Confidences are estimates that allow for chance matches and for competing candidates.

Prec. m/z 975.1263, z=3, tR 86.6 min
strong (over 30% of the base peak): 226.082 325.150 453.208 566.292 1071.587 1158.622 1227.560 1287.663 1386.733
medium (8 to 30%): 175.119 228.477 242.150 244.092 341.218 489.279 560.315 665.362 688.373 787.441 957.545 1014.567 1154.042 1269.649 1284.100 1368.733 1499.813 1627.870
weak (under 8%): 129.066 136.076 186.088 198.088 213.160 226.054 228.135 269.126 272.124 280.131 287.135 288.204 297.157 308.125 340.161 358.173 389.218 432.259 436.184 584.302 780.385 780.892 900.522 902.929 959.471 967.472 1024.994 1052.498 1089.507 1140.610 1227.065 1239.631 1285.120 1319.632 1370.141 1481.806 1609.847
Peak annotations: 175.119 y1 +R | 566.292 y10++ | 780.385 y14++ | 1227.065 y21++ | 186.088 b2 +GQ | 287.135 b3 +T | 358.173 b4 +A | 269.126 b3-H2O | 340.161 b4-H2O | 780.892 y14++ iso1
Top candidate: GQTAIFEEMIEDEEGLVDDRAPTTTR [90%]
Modified residues: none
Molecular formula: C122H195N33O48S
Calculated monoisotopic mass: 2922.3553 Da
Error: +0.6 ppm
Intensity explained: 11%
Cleavages seen: 7 of 25
From protein: E3 ubiquitin-protein ligase SHPRH (SHPRH, Q149N8)
Position in protein: 1264-1289
Observed mass: 2922.357 Da
Order not fixed by the main ion series: G1-Q2, F6-D12, E13-L16, V17-T25

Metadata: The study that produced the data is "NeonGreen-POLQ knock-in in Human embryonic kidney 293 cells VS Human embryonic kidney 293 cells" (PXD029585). Taxon: Homo sapiens. Recorded for this sample: strain: HEK-293T; material: nuclear extract; extract: mNeonGreen-Trap immunoprecipitation. The peptides result from digestion with trypsin. The instrument in this experiment was Orbitrap Exploris 480; ions were fragmented by HCD.